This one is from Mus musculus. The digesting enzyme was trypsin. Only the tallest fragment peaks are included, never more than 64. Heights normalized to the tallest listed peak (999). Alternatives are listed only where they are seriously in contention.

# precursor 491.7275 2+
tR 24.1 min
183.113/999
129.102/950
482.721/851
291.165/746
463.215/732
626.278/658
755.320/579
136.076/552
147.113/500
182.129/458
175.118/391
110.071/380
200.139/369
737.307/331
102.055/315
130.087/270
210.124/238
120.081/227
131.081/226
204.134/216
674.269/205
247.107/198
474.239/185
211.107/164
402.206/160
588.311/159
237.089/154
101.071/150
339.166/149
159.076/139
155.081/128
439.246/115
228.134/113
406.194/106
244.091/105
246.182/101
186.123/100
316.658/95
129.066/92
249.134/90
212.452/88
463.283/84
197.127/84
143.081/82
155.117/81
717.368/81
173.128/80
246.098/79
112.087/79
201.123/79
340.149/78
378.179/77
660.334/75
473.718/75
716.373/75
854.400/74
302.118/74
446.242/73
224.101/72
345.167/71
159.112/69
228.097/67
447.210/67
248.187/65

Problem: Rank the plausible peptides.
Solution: QVEYGDSGK - 99%

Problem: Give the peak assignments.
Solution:
m/z 147.113: y1 +K
m/z 204.134: y2 +G
m/z 291.165: y3 +S
m/z 406.194: y4 +D
m/z 463.215: y5 +G
m/z 626.278: y6 +Y
m/z 755.320: y7 +E
m/z 228.134: b2 +QV
m/z 129.102: y1-H2O
m/z 130.087: y1-NH3
m/z 186.123: y2-H2O
m/z 737.307: y7-H2O
m/z 210.124: b2-H2O
m/z 211.107: b2-NH3
m/z 339.166: b3-H2O
m/z 340.149: b3-NH3
m/z 101.071: a1
m/z 200.139: a2
m/z 482.721: precursor-H2O 2+
m/z 102.055: Imm-E
m/z 136.076: Imm-Y

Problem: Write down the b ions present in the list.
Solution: b2.

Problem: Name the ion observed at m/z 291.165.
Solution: m/z 291.165: y3, the last 3 residues (SGK), charge 1+.